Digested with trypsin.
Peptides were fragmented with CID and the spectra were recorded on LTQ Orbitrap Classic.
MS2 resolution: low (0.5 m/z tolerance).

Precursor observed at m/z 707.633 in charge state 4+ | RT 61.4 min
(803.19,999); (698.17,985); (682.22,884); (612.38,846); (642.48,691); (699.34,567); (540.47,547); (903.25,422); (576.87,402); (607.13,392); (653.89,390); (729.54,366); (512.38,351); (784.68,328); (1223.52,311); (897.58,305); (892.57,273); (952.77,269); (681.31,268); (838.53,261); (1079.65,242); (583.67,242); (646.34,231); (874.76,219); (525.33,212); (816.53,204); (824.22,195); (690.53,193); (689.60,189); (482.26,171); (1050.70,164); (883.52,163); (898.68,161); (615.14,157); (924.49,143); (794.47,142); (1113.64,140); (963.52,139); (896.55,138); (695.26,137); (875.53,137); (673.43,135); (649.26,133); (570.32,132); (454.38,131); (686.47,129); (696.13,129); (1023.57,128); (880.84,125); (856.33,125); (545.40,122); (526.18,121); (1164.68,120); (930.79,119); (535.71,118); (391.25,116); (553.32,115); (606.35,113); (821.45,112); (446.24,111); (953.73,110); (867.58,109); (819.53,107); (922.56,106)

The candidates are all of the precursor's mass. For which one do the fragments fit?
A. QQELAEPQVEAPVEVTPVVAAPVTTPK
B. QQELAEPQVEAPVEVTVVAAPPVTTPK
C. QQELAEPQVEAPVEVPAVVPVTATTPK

Answer: A
How many b and y ions does each candidate match? 17 for A, 15 for B and 11 for C.

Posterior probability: 99%
What each peak is:
mz,ion
446.24,y4
482.26,b4-NH3
540.47,y11^2
545.40,y5
553.32,b5-NH3
570.32,b5
642.48,y6
681.31,b6-H2O
784.68,y8
803.19,y16^2
838.53,y17^2
883.52,y9
903.25,y18^2
924.49,b8
952.77,y19^2
1023.57,b9
1079.65,y11
1223.52,b11